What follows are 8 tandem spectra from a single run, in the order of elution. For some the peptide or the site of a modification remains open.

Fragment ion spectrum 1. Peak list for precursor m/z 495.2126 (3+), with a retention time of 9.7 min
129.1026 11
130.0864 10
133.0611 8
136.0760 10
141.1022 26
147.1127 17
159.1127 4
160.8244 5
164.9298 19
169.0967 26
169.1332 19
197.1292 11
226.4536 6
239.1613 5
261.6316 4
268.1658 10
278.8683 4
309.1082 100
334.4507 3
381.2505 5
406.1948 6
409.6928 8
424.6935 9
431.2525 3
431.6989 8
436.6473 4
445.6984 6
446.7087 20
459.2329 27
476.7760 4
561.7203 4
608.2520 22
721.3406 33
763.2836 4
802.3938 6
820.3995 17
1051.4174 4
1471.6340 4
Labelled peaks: none made
Ranked matches: unassigned

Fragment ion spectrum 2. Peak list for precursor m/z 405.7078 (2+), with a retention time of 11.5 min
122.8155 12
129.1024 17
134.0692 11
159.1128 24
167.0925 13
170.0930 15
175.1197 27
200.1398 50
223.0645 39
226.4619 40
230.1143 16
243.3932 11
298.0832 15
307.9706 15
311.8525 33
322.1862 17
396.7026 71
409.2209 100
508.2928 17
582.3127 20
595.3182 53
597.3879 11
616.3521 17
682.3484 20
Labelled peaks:
y1	175.12
y2	322.19
y3	409.22
y4	508.29
y5	595.32
y6	682.35
prec-H2O 2+	396.70
Ranked matches:
1. QSSVSFR [secure, 98%]

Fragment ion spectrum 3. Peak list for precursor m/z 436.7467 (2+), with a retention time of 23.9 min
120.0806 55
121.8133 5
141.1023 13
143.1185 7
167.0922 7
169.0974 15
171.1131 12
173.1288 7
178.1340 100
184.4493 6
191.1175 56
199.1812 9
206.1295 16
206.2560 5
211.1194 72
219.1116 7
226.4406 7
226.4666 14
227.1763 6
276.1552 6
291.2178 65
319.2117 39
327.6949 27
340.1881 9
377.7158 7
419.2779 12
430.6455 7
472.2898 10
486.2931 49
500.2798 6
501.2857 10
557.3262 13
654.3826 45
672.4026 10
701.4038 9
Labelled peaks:
y2	276.16
y6	654.38
y6 2+	327.69
b2	219.11
a2	191.12
Imm-F	120.08
Ranked matches:
1. AFLPAPEK [outside chance, 25%]

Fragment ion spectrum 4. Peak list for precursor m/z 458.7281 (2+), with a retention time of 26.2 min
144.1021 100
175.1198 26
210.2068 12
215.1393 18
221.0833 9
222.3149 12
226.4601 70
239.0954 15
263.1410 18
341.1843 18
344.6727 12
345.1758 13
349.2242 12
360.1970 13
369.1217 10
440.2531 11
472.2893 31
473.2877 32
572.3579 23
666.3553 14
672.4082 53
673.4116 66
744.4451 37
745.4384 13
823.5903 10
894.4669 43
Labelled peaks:
y1	175.12
y3	360.20
y4	473.29
y5	572.36
Ranked matches:
1. NDDVLQGR [favoured, 75%]

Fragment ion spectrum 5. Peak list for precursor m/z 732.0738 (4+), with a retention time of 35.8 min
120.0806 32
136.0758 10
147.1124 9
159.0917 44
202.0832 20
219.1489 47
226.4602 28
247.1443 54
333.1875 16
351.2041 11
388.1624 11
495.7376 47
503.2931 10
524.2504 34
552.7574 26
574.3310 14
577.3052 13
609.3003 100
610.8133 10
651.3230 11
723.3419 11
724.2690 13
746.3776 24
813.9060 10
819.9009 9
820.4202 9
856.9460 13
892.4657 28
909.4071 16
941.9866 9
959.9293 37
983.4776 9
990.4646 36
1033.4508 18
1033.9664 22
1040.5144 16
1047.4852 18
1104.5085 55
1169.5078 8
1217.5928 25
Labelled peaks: none made
Ranked matches: none found

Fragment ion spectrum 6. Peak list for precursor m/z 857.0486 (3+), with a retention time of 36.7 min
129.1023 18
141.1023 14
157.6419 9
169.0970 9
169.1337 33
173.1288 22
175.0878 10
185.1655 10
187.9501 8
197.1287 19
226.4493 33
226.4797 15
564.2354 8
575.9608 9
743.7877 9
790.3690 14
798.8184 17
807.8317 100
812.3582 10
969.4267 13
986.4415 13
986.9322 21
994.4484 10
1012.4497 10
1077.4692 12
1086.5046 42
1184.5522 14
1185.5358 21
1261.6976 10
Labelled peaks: none made
Ranked matches: none found

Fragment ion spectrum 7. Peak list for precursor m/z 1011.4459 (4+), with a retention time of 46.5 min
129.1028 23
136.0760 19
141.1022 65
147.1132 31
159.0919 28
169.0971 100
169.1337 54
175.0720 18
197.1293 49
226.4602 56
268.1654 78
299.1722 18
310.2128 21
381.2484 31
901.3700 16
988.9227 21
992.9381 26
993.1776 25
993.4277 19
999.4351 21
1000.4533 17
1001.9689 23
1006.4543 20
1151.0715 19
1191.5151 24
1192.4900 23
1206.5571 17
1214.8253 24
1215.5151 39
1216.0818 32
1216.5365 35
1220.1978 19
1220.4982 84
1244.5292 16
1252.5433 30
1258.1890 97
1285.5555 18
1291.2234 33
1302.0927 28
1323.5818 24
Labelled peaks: none made
Ranked matches: no confident match

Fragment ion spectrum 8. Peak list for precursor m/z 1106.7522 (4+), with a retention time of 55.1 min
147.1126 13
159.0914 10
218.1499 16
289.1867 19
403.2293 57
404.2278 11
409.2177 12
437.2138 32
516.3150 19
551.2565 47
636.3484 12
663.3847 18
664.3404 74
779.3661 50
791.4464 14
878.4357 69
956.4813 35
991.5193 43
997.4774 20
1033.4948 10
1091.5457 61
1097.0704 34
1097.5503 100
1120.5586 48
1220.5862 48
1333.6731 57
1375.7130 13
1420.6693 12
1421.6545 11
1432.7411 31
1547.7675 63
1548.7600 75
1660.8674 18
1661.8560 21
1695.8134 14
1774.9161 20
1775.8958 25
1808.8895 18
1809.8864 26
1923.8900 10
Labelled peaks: none made
Ranked matches: unassigned
Seems to contain ions of: LGEHNIDVLEGNEQFINAAK, charge 2, m/z 1106.05; its peaks: y1 147.11, y2 218.15, y3 289.19, y4 403.23, b4 437.21, y5 516.32, b5 551.26, y6 663.38, b6 664.34, b7 779.37, y7 791.45, b8 878.44, b9 991.52, y10 1091.55, b10 1120.56, y11 1220.59, y12 1333.67, b13 1420.67, y13 1432.74, y14 1547.77, b16 1808.89

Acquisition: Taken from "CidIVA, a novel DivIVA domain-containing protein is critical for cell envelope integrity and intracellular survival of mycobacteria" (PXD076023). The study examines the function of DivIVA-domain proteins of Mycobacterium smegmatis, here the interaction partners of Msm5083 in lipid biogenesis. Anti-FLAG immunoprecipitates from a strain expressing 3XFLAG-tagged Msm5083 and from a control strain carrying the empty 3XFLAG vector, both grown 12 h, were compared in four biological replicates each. The proteins had been digested by trypsin. MS/MS on orbitrap, fragmentation by HCD.